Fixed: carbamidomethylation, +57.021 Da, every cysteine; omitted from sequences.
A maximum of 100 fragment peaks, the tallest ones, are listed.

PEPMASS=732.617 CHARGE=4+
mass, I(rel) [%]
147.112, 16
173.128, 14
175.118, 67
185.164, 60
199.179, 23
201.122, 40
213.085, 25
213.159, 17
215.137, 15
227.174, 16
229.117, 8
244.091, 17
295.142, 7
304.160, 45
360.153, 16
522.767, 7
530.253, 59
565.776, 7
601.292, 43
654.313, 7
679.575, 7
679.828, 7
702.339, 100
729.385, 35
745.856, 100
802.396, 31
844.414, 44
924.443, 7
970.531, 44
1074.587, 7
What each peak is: y1+ (175.118) | y2+ (304.160) | y4+ (530.253) | y5+ (601.292) | y6+ (729.385) | y7+ (844.414) | y9++ (522.767) | y12++ (702.339) | y13++ (745.856) | y14++ (802.396) | y23++++ (679.575) | b2+ (213.159) | b11-NH3++ (654.313) | a2+ (185.164) | LS-CO internal (173.128) | LS internal (201.122) | PD internal (213.085) | DL internal (229.117) | NE internal (244.091) | PFD internal (360.153) | y23++++ 13C (679.828)
Assignment: VLHDKYPDLNELSPFDSIDKAPEER (0.90)
Elemental formula: C130H199N33O44
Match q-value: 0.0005
Neutral mass: 2926.439 Da

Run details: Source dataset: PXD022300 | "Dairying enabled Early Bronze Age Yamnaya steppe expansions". The sample: organism: Homo sapiens; material: dental calculus (ancient). The protein sample was treated with trypsin for digestion. Spectrometer: Q Exactive HF.